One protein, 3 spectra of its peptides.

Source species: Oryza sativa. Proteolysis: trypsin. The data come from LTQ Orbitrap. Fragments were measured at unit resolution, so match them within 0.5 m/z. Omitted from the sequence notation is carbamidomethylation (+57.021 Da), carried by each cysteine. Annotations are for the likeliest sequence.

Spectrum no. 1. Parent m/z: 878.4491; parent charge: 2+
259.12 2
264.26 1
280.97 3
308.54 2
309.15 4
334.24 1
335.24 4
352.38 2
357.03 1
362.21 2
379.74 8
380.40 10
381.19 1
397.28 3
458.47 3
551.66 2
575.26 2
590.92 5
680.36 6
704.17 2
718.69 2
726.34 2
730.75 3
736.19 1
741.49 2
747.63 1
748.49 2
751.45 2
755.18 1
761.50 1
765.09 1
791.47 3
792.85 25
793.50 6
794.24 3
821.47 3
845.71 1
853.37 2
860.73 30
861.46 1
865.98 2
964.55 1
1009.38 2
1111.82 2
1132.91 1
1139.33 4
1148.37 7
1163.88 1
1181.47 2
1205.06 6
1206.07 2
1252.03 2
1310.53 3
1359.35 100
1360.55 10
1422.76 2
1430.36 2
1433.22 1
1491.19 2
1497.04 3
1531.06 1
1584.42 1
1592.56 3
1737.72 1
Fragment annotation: y4 = 575.26 | y9 = 1148.37 | y12 = 1359.35 | y12 2+ = 680.36 | y15 2+ = 792.85 | y16 2+ = 821.47 | b5 = 397.28 | b14 = 1310.53 | b4-NH3 = 309.15 | b5-NH3 = 380.40 | b16-NH3 = 1592.56 | y12 isotope = 1360.55
Candidate peptides:
1. NGPGAPGGQSWTAEWLK - high, 99%

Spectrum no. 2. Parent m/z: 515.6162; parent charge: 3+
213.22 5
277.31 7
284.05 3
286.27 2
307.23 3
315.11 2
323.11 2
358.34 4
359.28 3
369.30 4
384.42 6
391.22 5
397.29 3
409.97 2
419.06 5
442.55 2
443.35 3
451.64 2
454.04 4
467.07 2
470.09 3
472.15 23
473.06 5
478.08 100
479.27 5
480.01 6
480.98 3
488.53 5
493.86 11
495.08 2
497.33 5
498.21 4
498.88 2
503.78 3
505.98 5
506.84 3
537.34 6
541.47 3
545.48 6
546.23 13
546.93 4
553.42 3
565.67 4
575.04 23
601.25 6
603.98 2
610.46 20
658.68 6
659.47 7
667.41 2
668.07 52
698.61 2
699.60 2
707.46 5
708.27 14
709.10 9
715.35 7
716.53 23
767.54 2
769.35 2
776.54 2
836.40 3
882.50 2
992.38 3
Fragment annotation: y4 = 553.42 | y7 = 836.40 | y10 2+ = 546.23 | y11 2+ = 575.04 | y12 2+ = 610.46 | y13 2+ = 668.07 | y14 2+ = 716.53 | y14 3+ = 478.08 | b4 = 397.29 | b11 = 992.38 | y14-H2O 3+ = 472.15
Candidate peptides:
1. LPDAGPSAPADHLRK - high, 99%

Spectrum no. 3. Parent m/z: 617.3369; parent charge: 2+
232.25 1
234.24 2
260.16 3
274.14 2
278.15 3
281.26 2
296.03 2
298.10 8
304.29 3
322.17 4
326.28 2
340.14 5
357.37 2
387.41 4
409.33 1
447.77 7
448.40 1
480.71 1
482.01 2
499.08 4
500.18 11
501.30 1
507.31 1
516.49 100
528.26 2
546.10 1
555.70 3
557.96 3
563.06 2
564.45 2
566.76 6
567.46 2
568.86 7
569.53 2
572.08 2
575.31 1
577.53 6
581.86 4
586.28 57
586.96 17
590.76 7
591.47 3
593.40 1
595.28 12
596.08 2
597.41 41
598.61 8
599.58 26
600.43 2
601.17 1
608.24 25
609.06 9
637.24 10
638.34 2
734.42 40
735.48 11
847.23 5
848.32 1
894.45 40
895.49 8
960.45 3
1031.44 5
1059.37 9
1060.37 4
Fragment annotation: y2 = 274.14 | y5 = 597.41 | y6 = 734.42 | y7 = 894.45 | y7 2+ = 447.77 | y8 2+ = 516.49 | y9 2+ = 566.76 | b3 = 340.14 | b4 = 500.18 | b5 = 637.24 | b7 = 847.23 | b8 = 960.45 | b9 = 1059.37 | b3-H2O = 322.17 | p-H2O 2+ = 608.24 | b4 isotope = 501.30 | y5 isotope = 598.61 | b5 isotope = 638.34 | y6 isotope = 735.48 | b7 isotope = 848.32 | y7 isotope = 895.49 | b9 isotope = 1060.37
Candidate peptides:
1. TTHCHPILVR - high, 99%

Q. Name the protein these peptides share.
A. Probable L-ascorbate peroxidase 7, chloroplastic (APX7, Q7XJ02).

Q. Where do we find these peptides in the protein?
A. TTHCHPILVR (105-114), LPDAGPSAPADHLRK (214-228), NGPGAPGGQSWTAEWLK (269-285).

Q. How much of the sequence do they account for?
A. Covered residues: 42/359 (12%).